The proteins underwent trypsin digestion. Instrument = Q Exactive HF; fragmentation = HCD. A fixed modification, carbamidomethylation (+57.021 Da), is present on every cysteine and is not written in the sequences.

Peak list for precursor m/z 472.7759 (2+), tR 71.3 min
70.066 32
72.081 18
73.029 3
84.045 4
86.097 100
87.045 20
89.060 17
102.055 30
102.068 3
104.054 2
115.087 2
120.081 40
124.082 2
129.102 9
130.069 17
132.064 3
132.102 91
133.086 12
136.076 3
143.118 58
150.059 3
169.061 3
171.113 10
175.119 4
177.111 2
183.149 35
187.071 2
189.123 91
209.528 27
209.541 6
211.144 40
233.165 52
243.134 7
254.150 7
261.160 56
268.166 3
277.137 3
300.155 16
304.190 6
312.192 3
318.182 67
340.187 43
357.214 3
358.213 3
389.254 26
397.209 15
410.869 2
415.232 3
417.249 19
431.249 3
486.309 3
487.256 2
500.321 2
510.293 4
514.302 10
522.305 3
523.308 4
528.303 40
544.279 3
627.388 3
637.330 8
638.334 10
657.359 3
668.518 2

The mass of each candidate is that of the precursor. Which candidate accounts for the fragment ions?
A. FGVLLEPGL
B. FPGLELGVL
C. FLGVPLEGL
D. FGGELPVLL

FLGVPLEGL, option C. Match counts for b and y ions: 4 for A, 4 for B, 9 for C and 1 for D.

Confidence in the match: very high
Assigned peaks: 132.102 [y1] | 189.123 [y2] | 431.249 [y4] | 528.303 [y5] | 261.160 [b2] | 318.182 [b3] | 417.249 [b4] | 514.302 [b5] | 627.388 [b6] | 171.113 [y2-H2O] | 300.155 [y3-H2O] | 510.293 [y5-H2O] | 233.165 [a2] | 389.254 [a4] | 486.309 [a5] | 169.061 [internal-EG-H2O] | 183.149 [internal-PL-CO] | 187.071 [internal-EG] | 211.144 [internal-PL] | 243.134 [internal-LE] | 254.150 [internal-GVP] | 340.187 [internal-PLE] | 397.209 [internal-PLEG] | 70.066 [Imm-P] | 72.081 [Imm-V] | 84.045 [Imm-E-H2O] | 86.097 [Imm-L/I] | 102.055 [Imm-E] | 120.081 [Imm-F]